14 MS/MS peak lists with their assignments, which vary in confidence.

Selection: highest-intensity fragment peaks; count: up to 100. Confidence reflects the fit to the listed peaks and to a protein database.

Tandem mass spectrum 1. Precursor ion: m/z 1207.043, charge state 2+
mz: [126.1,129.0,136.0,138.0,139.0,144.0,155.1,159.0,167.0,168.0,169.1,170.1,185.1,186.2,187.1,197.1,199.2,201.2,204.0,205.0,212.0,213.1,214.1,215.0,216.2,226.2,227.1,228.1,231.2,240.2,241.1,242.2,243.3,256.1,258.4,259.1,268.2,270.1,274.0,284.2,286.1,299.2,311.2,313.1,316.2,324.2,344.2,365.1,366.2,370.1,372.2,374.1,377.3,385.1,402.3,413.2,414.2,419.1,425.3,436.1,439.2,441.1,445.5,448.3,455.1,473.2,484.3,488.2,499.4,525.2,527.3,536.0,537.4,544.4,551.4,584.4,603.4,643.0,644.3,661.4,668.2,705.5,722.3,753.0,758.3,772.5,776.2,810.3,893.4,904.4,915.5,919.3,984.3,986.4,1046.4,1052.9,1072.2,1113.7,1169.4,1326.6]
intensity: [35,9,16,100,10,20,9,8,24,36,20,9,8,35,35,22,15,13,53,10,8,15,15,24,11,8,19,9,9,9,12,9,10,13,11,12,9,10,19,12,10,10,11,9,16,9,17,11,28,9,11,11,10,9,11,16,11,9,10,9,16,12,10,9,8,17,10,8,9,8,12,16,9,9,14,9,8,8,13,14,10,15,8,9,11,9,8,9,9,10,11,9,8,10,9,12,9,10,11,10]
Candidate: none found
Precursor neutral mass: 2412.071 Da

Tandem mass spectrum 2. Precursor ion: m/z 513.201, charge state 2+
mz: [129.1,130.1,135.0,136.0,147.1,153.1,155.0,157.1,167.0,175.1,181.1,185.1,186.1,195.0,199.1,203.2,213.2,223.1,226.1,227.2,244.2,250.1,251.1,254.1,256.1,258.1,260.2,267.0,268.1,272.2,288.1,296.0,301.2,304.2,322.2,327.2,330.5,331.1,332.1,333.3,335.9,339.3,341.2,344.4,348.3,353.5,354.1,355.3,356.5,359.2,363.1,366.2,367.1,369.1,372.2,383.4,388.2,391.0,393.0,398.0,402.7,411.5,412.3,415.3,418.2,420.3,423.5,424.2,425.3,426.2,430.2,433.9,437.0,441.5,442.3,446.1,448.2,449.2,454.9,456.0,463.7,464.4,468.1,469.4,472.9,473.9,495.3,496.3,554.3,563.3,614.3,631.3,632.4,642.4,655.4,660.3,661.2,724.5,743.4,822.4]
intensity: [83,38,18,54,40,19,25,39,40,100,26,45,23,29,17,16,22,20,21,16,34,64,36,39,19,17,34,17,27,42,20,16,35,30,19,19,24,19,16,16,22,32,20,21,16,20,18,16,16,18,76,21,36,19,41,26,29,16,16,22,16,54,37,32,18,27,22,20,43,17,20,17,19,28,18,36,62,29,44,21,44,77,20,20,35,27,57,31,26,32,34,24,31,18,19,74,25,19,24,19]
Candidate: SPT(+79.97)PDGSER
How sure: 0.98
Next best: none
Precursor neutral mass: 1024.387 Da
Ion assignments:
* 157.1 = a2 or y1-H2O
* 167.0 = b2-H2O
* 175.1 = y1
* 185.1 = b2
* 268.1 = b3-H3PO4
* 304.2 = y2
* 366.2 = b3
* 391.0 = y3
* 448.2 = y4
* 464.4 = parent-H3PO4 2+
* 563.3 = y5
* 660.3 = y6
* 661.2 = y6 isotope
* 743.4 = y7-H3PO4

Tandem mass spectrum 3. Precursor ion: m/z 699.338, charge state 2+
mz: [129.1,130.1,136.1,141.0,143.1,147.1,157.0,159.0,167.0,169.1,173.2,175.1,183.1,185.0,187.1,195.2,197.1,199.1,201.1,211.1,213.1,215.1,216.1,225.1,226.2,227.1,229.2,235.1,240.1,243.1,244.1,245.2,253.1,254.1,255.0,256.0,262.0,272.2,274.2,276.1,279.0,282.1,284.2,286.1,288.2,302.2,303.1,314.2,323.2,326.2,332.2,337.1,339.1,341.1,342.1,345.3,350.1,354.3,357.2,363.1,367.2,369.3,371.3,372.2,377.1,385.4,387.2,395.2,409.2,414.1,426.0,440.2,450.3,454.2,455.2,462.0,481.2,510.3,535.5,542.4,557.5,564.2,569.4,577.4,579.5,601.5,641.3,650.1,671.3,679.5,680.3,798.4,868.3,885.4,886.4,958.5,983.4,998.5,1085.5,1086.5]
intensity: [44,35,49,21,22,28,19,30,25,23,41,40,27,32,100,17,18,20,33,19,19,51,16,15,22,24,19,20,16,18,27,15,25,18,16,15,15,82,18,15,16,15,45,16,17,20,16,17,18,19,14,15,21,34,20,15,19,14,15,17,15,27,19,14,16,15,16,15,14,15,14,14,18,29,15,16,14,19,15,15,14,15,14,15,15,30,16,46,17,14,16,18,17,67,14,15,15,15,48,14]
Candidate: TLSISTQDLS(+79.97)PR
How sure: 0.99
Next best: none
Precursor neutral mass: 1396.661 Da
Ion assignments:
* 175.1 = y1
* 187.1 = a2
* 197.1 = b2-H2O
* 215.1 = b2
* 272.2 = y2
* 274.2 = a3
* 284.2 = b3-H2O
* 302.2 = b3
* 341.1 = y3-H3PO4
* 387.2 = a4
* 454.2 = y4-H3PO4
* 569.4 = y5-H3PO4
* 650.1 = parent-H3PO4 2+
* 798.4 = y7-H3PO4
* 885.4 = y8-H3PO4
* 886.4 = y8-H3PO4 isotope
* 983.4 = y8
* 998.5 = y9-H3PO4
* 1085.5 = y10-H3PO4
* 1086.5 = y10-H3PO4 isotope

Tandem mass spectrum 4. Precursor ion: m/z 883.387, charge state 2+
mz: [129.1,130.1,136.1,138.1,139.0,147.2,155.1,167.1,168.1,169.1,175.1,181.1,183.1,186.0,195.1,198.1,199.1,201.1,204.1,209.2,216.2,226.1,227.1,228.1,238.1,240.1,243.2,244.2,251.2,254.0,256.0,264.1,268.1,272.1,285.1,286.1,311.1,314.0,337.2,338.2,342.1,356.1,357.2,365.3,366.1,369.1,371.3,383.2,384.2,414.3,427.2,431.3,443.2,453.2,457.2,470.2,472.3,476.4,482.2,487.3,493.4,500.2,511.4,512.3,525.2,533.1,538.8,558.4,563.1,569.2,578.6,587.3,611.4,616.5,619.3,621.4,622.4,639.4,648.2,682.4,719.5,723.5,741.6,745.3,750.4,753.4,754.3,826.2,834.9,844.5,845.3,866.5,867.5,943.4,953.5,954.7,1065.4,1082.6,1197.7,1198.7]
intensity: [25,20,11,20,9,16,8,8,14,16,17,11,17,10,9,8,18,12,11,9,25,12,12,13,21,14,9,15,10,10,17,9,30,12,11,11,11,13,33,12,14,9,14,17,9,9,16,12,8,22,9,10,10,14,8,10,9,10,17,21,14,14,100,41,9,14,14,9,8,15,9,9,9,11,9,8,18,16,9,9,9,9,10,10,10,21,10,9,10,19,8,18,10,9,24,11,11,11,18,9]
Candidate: SQS(+79.97)GEDESLNQPGPIK
How sure: 0.95
Next best: none
Precursor neutral mass: 1764.759 Da
Ion assignments:
* 129.1 = y1-H2O
* 147.2 = y1
* 198.1 = b2-H2O
* 199.1 = b2-NH3
* 216.2 = b2
* 243.2 = y2-NH3
* 285.1 = b3-H3PO4
* 342.1 = b4-H3PO4
* 357.2 = y3
* 383.2 = b3
* 414.3 = y4
* 511.4 = y5
* 512.3 = y5 isotope
* 569.2 = b5
* 621.4 = y6-H2O
* 622.4 = y6-NH3
* 639.4 = y6
* 753.4 = y7
* 754.3 = y7 isotope
* 866.5 = y8
* 867.5 = y8 isotope
* 953.5 = y9
* 954.7 = y9 isotope
* 1082.6 = y10
* 1197.7 = y11
* 1198.7 = y11 isotope

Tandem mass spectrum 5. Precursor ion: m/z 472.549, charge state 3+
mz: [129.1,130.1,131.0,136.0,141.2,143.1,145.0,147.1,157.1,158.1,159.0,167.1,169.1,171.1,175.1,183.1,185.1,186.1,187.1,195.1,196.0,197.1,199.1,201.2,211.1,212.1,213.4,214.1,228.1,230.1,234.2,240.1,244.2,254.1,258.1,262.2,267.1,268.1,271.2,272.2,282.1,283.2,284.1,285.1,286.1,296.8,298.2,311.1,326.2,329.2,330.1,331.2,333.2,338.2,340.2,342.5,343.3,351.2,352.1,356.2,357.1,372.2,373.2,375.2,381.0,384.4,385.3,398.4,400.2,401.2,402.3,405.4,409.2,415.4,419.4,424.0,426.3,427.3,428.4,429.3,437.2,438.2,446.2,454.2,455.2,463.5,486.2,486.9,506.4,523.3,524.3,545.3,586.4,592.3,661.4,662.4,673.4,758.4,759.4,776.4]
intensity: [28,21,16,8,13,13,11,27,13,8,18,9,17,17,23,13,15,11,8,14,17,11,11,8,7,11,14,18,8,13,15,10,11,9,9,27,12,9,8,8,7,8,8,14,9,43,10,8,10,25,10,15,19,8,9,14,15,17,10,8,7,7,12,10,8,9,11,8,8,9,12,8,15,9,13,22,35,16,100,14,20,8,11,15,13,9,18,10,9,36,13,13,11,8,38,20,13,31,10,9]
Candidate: GSSAAAPPSS(+79.97)PPPGR
How sure: 0.70
Next best: GSSAAAPPS(+79.97)SPPPGR, 0.30
Same sequence; the site is what is uncertain.
Precursor neutral mass: 1414.625 Da
Ion assignments under the best match:
* 145.0 = b2
* 175.1 = y1
* 296.8 = y6-H3PO4 2+
* 329.2 = y3
* 356.2 = b5-H2O
* 398.4 = b10-H3PO4 2+
* 426.3 = y4
* 486.2 = y9 2+
* 523.3 = y5
* 524.3 = y5 isotope
* 592.3 = y6-H3PO4

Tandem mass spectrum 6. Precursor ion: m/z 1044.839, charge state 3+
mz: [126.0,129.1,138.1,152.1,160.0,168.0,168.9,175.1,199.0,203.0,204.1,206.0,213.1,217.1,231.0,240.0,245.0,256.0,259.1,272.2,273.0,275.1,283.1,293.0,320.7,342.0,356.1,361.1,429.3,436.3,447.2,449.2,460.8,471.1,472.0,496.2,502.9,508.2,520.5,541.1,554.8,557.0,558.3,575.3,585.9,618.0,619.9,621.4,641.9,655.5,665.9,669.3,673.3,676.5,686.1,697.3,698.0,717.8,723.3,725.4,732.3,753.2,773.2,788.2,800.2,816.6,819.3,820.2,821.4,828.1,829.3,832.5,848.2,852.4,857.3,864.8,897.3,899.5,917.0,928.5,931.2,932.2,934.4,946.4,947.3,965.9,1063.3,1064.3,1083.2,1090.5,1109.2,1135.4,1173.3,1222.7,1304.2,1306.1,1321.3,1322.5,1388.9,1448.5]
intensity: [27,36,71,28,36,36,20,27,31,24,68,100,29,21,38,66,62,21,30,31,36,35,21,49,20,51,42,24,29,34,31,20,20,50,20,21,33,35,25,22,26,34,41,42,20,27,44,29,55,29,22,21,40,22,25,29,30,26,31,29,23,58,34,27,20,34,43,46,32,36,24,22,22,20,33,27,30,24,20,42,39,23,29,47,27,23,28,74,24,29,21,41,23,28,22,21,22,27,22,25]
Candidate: unassigned
Precursor neutral mass: 3131.495 Da

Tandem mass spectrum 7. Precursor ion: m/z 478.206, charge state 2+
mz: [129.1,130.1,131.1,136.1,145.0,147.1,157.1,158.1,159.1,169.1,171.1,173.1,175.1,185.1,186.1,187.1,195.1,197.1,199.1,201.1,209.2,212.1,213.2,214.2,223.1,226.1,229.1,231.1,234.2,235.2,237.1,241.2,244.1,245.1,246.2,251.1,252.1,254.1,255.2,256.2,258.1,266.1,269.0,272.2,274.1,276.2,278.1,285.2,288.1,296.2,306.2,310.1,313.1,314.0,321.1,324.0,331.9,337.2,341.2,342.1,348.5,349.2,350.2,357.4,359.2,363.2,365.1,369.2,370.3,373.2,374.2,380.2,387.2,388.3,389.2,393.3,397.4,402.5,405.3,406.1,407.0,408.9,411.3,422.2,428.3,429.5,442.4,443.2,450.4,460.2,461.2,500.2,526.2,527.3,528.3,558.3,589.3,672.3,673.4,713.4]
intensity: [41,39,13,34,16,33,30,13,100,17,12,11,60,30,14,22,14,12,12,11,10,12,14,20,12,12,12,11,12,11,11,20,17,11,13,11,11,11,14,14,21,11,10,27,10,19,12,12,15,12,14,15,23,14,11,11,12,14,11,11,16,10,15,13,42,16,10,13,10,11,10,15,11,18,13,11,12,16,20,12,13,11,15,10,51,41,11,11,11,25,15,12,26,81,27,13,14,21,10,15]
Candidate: GSWVS(+79.97)PSR
How sure: 0.98
Next best: none
Precursor neutral mass: 954.397 Da
Ion assignments:
* 145.0 = b2
* 157.1 = y1-H2O
* 159.1 = imm W
* 175.1 = y1
* 313.1 = b3-H2O or y5 2+
* 359.2 = y3
* 428.3 = y4-H3PO4
* 526.2 = y4
* 527.3 = y5-H3PO4
* 528.3 = y5-H3PO4 isotope
* 713.4 = y6-H3PO4

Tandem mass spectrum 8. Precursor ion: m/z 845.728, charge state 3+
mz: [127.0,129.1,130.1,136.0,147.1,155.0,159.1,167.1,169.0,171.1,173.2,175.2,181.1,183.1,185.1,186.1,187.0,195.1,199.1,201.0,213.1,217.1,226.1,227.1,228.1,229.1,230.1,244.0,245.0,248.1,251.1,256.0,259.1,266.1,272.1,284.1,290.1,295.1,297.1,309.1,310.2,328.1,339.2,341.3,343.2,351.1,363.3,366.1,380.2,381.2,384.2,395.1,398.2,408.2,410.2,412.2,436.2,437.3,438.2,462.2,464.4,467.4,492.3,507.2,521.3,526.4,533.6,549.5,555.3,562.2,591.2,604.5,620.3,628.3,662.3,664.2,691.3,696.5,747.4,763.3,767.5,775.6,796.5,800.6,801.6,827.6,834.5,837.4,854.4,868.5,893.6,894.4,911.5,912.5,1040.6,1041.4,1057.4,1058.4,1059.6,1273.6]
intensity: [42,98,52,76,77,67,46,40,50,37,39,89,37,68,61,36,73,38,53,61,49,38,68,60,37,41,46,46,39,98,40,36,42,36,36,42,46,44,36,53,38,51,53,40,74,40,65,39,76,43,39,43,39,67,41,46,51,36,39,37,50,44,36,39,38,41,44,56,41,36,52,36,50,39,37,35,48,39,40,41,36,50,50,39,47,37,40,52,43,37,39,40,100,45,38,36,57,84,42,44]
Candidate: LGGDVS(+79.97)PTQIDVSQFGSFKEDTK
How sure: 0.70
Next best: LGGDVSPT(+79.97)QIDVSQFGSFKEDTK, 0.15; LGGDVSPTQIDVS(+79.97)QFGSFKEDTK, 0.15
Same sequence; the site is what is uncertain.
Precursor neutral mass: 2534.162 Da
Ion assignments under the best match:
* 147.1 = y1
* 171.1 = b2
* 248.1 = y2
* 343.2 = b4
* 363.3 = y3
* 492.3 = y4
* 620.3 = y5
* 767.5 = y6
* 854.4 = y7
* 911.5 = y8
* 912.5 = y8 isotope
* 1058.4 = y9
* 1059.6 = y9 isotope
* 1273.6 = y11

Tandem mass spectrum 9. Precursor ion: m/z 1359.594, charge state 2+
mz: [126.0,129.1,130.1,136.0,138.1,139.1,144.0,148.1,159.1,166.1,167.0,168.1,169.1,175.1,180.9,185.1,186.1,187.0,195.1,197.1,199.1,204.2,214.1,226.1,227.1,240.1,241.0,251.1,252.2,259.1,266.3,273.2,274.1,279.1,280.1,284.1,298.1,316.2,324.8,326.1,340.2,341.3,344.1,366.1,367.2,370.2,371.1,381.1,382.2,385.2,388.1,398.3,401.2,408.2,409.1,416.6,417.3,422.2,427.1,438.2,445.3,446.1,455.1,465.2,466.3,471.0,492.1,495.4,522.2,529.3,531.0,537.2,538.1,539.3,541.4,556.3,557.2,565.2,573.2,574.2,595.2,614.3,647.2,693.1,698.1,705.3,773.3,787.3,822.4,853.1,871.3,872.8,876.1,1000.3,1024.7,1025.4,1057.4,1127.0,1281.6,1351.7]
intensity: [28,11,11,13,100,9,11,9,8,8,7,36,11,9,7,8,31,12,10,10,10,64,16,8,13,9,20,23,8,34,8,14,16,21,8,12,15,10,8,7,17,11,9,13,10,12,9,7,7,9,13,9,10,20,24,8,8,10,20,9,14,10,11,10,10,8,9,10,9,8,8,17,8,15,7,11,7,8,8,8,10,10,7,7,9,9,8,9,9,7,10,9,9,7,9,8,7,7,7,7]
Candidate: not identified
Precursor neutral mass: 2717.173 Da

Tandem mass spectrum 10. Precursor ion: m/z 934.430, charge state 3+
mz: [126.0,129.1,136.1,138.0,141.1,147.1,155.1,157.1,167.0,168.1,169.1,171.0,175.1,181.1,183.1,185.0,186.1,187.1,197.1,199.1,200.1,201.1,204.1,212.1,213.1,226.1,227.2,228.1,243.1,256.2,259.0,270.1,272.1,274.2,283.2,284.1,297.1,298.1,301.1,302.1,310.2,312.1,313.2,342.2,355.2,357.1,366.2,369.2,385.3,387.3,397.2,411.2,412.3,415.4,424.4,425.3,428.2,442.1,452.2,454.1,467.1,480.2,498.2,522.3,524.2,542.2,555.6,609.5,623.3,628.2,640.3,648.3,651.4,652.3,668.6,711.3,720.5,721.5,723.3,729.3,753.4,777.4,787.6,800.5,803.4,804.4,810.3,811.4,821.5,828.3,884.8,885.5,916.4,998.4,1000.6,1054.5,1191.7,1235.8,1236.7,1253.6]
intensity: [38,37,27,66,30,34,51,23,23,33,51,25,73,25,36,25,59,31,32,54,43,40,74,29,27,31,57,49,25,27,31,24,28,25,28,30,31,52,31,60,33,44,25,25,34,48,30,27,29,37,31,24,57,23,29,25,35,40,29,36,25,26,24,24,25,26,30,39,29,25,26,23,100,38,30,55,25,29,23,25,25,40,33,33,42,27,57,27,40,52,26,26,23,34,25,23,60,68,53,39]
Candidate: VPAEGSEGTPEGQAGTPGFLTS(+79.97)PELHR
How sure: 0.95
Next best: none
Precursor neutral mass: 2800.268 Da
Ion assignments:
* 157.1 = y1-H2O or y2 2+
* 169.1 = a2
* 175.1 = y1
* 197.1 = b2
* 312.1 = y2
* 369.2 = a4
* 397.2 = b4
* 411.2 = y7-H3PO4 2+
* 425.3 = y3
* 454.1 = b5
* 651.4 = y5
* 652.3 = y5 isotope
* 810.3 = b9-H2O
* 811.4 = b9-H2O isotope
* 821.5 = y7-H3PO4
* 828.3 = b9
* 885.5 = b19 2+
* 1054.5 = b11

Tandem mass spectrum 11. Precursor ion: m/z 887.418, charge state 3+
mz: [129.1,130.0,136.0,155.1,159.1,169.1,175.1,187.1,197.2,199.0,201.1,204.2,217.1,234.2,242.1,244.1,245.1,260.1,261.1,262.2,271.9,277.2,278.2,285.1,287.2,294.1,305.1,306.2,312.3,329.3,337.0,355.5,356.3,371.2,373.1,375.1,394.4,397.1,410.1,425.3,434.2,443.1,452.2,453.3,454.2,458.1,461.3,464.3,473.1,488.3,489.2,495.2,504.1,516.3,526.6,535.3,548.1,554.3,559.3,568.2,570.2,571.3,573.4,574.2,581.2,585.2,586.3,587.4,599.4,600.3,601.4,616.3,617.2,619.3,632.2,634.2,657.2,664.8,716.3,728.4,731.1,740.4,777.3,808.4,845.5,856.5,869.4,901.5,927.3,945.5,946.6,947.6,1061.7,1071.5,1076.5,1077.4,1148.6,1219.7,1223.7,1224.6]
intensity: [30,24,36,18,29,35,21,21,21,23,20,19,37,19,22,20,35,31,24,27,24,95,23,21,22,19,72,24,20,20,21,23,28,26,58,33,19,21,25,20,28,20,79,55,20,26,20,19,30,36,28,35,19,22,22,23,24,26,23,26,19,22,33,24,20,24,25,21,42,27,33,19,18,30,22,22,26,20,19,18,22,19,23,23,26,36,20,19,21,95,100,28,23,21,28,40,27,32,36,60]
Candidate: unidentified
Precursor neutral mass: 2659.232 Da

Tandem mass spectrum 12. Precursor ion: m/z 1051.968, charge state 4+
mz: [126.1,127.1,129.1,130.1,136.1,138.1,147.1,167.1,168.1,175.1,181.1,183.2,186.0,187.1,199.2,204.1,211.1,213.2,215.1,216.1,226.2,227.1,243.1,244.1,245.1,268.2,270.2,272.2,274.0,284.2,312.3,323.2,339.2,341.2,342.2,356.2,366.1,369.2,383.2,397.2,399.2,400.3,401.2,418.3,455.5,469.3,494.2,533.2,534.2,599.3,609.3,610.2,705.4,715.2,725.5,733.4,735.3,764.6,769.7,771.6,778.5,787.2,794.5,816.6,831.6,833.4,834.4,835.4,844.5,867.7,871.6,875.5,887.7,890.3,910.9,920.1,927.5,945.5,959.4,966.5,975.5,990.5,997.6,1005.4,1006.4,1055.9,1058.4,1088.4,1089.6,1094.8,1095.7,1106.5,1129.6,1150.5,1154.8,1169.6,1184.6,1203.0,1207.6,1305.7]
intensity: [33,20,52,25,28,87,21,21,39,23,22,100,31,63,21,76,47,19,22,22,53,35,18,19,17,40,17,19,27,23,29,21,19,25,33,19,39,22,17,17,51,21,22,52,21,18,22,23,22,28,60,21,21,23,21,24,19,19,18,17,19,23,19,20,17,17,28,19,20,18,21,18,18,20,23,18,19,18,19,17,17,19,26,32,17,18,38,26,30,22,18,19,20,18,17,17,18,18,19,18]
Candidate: unassigned
Precursor neutral mass: 4203.843 Da

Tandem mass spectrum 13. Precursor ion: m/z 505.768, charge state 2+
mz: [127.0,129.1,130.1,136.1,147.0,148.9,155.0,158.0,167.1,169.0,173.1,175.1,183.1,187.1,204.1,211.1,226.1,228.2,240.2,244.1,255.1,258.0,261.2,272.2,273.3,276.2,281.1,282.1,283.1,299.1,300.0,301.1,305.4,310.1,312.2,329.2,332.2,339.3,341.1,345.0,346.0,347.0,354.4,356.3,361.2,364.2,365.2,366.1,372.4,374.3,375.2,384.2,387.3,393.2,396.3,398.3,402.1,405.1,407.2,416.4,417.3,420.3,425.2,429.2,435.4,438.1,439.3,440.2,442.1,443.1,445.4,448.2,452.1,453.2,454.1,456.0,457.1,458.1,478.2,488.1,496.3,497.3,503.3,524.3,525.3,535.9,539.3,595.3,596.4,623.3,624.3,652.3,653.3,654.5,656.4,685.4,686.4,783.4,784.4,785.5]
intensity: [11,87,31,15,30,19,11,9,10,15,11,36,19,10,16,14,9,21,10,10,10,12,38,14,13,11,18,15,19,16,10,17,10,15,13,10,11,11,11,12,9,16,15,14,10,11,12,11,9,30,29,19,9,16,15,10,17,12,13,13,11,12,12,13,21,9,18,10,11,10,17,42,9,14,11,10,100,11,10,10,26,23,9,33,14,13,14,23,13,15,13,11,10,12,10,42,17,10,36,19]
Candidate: KVS(+79.97)LELGGK
How sure: 0.99
Next best: none
Precursor neutral mass: 1009.521 Da
Ion assignments:
* 129.1 = y1-H2O
* 147.0 = y1
* 204.1 = y2
* 211.1 = b2-NH3
* 228.2 = b2
* 261.2 = y3
* 374.3 = y4
* 457.1 = parent-H3PO4 2+
* 503.3 = y5
* 539.3 = b5-H3PO4
* 685.4 = y7-H3PO4
* 686.4 = y7-H3PO4 isotope
* 783.4 = y7
* 784.4 = y8-H3PO4
* 785.5 = y8-H3PO4 isotope

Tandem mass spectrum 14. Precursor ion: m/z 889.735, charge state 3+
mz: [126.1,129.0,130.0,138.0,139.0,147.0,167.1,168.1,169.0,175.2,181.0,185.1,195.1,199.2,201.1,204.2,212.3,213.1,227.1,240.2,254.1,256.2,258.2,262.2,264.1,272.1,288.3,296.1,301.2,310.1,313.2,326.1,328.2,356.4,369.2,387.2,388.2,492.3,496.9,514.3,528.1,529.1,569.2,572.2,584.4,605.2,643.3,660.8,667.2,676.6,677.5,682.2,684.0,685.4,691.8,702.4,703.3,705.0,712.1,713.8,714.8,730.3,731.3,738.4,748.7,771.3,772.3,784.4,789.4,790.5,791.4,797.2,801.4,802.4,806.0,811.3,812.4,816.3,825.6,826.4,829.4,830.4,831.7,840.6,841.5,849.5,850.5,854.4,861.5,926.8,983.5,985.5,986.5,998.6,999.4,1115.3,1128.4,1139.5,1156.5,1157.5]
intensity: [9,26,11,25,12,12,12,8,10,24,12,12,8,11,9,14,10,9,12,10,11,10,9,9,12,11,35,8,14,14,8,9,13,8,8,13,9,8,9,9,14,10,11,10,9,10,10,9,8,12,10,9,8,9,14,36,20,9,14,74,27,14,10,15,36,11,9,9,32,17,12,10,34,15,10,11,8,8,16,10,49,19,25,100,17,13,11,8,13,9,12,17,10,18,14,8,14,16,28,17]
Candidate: unidentified
Precursor neutral mass: 2666.183 Da

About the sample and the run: Origin (species): Mus musculus. Instrument used: Orbitrap Fusion Lumos. The fragment scans are low resolution (about ±0.5 m/z).